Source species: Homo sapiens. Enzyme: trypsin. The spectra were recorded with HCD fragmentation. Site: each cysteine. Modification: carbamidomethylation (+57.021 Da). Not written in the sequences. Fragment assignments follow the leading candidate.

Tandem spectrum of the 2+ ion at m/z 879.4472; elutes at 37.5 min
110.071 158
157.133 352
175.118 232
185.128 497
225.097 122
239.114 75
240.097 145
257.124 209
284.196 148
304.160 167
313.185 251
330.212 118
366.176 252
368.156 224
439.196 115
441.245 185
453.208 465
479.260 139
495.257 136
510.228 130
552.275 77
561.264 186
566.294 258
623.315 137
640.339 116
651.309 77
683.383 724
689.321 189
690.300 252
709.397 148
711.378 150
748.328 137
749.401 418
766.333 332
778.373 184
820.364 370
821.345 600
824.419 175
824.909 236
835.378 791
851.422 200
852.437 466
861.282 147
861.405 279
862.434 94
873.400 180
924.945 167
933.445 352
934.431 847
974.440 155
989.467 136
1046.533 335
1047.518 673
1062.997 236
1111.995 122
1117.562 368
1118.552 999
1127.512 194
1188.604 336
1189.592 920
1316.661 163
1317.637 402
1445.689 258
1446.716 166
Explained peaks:
175.118: y1 +R
304.160: y2 +E
561.264: y4 +QE
690.300: y5 +Q(+0.98)
821.345: y6 +M
934.431: y7 +L
1047.518: y8 +L
1118.552: y9 +A
1189.592: y10 +A
1317.637: y11 +Q
1445.689: y12 +Q
185.128: b2 +LA
313.185: b3 +Q
441.245: b4 +Q
640.339: b6 +QA
711.378: b7 +A
778.373: y13-H2O²⁺
552.275: b5-NH3
623.315: b6-NH3
157.133: a2
683.383: a7
257.124: QQ internal
Candidate sequences:
1. LAQQQAALLMQ(+0.98)QEER [strong, 95%]
Chemical formula: C73H124N22O26S | Intensity explained: 47% | Protein: Splicing factor 3B subunit 2 (SF3B2, Q13435) | Location: 149-163